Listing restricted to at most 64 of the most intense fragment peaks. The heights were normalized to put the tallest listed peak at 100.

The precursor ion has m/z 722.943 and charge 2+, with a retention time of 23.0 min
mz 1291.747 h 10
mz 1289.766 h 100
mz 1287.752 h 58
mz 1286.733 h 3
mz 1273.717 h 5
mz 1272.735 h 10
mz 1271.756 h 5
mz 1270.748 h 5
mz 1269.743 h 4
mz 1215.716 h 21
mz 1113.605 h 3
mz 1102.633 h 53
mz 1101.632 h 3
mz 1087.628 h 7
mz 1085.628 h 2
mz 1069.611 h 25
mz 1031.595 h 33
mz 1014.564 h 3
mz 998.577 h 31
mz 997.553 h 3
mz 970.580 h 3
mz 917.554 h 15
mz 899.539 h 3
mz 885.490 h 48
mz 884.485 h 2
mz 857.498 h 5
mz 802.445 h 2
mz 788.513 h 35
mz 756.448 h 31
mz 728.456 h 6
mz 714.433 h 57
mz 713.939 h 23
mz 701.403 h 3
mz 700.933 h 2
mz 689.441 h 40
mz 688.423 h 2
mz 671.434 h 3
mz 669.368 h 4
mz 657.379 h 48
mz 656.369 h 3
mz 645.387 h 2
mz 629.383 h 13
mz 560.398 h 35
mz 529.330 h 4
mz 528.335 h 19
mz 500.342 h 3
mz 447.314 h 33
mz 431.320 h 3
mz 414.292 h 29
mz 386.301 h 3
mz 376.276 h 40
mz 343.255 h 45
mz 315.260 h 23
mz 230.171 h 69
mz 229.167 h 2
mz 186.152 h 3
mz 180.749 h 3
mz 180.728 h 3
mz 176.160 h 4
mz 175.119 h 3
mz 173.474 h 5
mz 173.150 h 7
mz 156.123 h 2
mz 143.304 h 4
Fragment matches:
376.276 y1 +K(tmt)
447.314 y2 +A
560.398 y3 +L
689.441 y4 +E
788.513 y5 +V
917.554 y6 +E
1031.595 y7 +N
1102.633 y8 +A
343.255 b1 +(tmt)-L
414.292 b2 +A
528.335 b3 +N
657.379 b4 +E
756.448 b5 +V
885.490 b6 +E
998.577 b7 +L
1069.611 b8 +A
671.434 y4-H2O
899.539 y6-H2O
1014.564 y7-NH3
315.260 a1
386.301 a2
500.342 a3
629.383 a4
728.456 a5
857.498 a6
970.580 a7
713.939 precursor-H2O^2+
714.433 precursor-NH3^2+
230.171 intact tag
What it could be: {"(tmt)-LANEVELAK(tmt)": 0.99}
Formula: C59[13C]8H115N13[15N]2O19; Matched intensity: 72%; Backbone bonds with an ion: 8 of 8

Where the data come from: Organism(s): Chlamydomonas reinhardtii. Cells grown in TAP or nitrogen-free TAP under continuous light at 25 °C; extracellular vesicles isolated from culture medium and proteins analysed by LC-MS/MS on an Orbitrap Fusion. Sample conditions: material: extracellular vesicles from culture medium. Digestion was done with trypsin. Fragmentation by HCD; spectra measured on Orbitrap Fusion.